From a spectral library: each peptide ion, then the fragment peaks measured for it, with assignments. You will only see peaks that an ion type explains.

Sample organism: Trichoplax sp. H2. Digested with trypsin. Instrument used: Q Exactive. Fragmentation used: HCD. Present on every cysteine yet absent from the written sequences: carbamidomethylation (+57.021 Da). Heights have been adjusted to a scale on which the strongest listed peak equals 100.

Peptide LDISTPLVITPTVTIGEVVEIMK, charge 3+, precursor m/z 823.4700
171.112=9[internal IG] 181.097=13[internal TP-H2O] 183.149=8[internal PL-CO] 185.165=6[internal LV-CO]
187.070=6[internal GE] 187.143=22[internal IT-CO] 197.128=4[internal IT-H2O] 199.108=15[internal TP]
201.123=36[a2] 211.144=22[internal PL] 213.160=4[internal LV] 215.138=15[internal IT]
229.117=36[b2] 278.152=18[y2] 280.165=8[internal PTV-H2O] 282.143=4[internal TPT-H2O]
286.140=6[internal STP] 298.175=7[internal PTV] 300.154=7[internal TPT] 310.211=38[internal PLV]
312.188=4[internal TPL] 328.185=4[internal EVV] 342.201=19[b3] 371.227=7[internal VTIG]
391.235=18[y3] 399.222=20[internal ISTP] 417.196=15[internal DIST] 423.294=17[internal PLVI]
429.234=7[b4] 500.271=7[y9-H2O++] 502.275=7[y4-H2O] 512.267=8[b5-H2O]
520.277=18[y4] 524.342=15[internal PLVIT] 530.280=4[b5] 619.346=19[y5]
627.330=7[b6] 708.398=20[y13++] 718.412=16[y6] 740.412=5[b7]
758.917=6[y14++] 839.494=8[b8] 847.458=18[y7] 904.477=100[y8]
952.566=7[b9] 1017.571=16[y9] 1053.630=6[b10] 1118.607=31[y10]
1217.679=4[y11] 1415.784=32[y13] 1516.813=8[y14] 1629.907=5[y15]
ID confidence: very strong

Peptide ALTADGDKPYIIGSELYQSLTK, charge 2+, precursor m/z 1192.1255
173.126=5[internal SL-CO] 185.127=11[b2] 201.123=16[internal SL] 243.133=7[internal EL]
248.159=20[y2] 268.164=11[b3-H2O] 286.175=12[b3] 288.116=9[internal TAD]
339.201=8[b4-H2O] 359.119=9[internal ADGD] 361.241=6[y3] 374.204=5[internal PYI]
448.275=34[y4] 472.239=11[b5] 573.291=5[b11++] 576.331=9[y5]
626.274=11[b7-H2O] 644.285=28[b7] 739.392=20[y6] 757.383=8[b15-H2O++]
766.383=7[b15++] 772.382=27[b8] 852.484=11[y7] 870.471=7[y15++]
956.499=21[y17++] 957.005=35[y17++ iso1] 1032.503=7[b10] 1125.574=45[y10]
1145.590=26[b11] 1183.106=11[parent-H2O++] 1183.603=40[parent-NH3++] 1238.652=32[y11]
1258.671=12[b12] 1611.850=100[y14] 1644.849=13[b16]
ID confidence: very strong

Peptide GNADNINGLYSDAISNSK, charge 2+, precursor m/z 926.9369
136.074=8[imm. Y] 147.112=8[y1] 172.071=33[b2] 234.145=17[y2]
243.109=9[b3] 435.219=100[y4] 455.151=49[b5-NH3] 548.302=34[y5]
568.236=46[b6-NH3] 585.258=13[b6] 619.341=14[y6] 734.364=13[y7]
821.398=49[y8] 984.468=70[y9] 1097.547=10[y10] 1154.573=52[y11]
1268.609=54[y12]
ID confidence: very strong